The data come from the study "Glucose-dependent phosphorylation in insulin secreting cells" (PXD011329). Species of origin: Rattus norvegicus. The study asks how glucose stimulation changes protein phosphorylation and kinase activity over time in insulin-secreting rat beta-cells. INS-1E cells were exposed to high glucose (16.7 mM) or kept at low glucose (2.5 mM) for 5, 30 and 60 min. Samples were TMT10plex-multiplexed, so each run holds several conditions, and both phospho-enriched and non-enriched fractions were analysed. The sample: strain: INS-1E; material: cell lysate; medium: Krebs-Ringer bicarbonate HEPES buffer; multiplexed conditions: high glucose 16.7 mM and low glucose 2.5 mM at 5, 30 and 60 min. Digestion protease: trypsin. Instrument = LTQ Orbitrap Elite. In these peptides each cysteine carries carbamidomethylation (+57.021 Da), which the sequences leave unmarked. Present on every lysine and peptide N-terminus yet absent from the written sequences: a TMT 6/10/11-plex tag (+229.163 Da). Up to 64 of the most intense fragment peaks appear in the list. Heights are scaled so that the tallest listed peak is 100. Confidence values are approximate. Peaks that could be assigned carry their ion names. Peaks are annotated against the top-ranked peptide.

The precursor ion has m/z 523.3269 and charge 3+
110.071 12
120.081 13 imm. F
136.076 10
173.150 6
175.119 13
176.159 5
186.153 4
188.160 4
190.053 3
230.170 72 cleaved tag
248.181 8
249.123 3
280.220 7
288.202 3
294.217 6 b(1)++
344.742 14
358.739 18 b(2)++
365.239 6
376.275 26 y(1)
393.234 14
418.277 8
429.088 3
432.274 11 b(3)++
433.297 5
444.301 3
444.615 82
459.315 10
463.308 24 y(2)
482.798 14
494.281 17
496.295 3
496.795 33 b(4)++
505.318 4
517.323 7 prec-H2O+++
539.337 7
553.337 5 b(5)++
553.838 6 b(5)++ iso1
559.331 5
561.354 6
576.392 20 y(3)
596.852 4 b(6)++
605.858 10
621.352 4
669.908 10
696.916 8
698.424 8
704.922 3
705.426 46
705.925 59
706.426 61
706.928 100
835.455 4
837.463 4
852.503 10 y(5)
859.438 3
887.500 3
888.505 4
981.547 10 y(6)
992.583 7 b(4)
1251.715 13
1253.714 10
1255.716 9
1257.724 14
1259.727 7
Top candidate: KEFELSK
Est. probability: 0.99
Other contenders: none close
Theoretical neutral mass: 1566.9590 Da
Precursor mass error: -0.1 ppm
Intensity explained: 29%
Backbone bonds with an ion: 6 of 6
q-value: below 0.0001
From protein: Lon protease homolog, mitochondrial (Lonp1, Q924S5)
Protein's organism: Rattus norvegicus
Measured neutral mass: 1566.959 Da